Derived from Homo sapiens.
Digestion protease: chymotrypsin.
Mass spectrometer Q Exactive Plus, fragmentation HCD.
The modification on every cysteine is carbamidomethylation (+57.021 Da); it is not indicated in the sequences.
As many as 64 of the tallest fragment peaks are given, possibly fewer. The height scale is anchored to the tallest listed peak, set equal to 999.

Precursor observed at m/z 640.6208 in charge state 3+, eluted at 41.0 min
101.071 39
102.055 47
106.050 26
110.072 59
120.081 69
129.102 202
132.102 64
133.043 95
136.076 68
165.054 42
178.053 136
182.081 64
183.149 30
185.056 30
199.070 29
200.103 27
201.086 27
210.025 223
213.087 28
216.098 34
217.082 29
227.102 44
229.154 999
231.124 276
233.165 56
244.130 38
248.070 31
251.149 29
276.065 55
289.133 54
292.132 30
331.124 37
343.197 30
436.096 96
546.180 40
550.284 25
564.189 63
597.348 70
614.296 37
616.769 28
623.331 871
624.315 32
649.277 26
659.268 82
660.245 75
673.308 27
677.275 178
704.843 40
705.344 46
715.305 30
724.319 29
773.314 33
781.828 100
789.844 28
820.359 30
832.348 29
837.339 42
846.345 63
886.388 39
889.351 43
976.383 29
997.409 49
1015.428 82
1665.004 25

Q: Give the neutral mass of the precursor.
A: 1918.841 Da, the result of (m/z minus 1.00728) times 3.

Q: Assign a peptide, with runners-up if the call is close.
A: CDCKLPN[+0.9840]SKQSQDEPL - 98%

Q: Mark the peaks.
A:
132.102  y(1)
229.154  y(2)
276.065  b(2)
436.096  b(3)
564.189  b(4)
677.275  b(5)
889.351  b(7)
976.383  b(8)
616.769  b(10)++
724.319  b(12)++
781.828  b(13)++
846.345  b(14)++
546.180  b(4)-H2O
659.268  b(5)-H2O
660.245  b(5)-NH3
715.305  b(12)-H2O++
773.314  b(13)-NH3++
837.339  b(14)-H2O++
133.043  a(1)
248.070  a(2)
649.277  a(5)
213.087  int PN[+0.9840]
216.098  int QS
227.102  int EP
289.133  int CK
331.124  int SQD
101.071  immonium Q
102.055  immonium E

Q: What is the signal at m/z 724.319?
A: The signal at m/z 724.319 is annotated b(12)++: the first 12 residues (CDCKLPNSKQSQ), charge 2+.

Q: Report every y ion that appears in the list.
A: y1 and y2.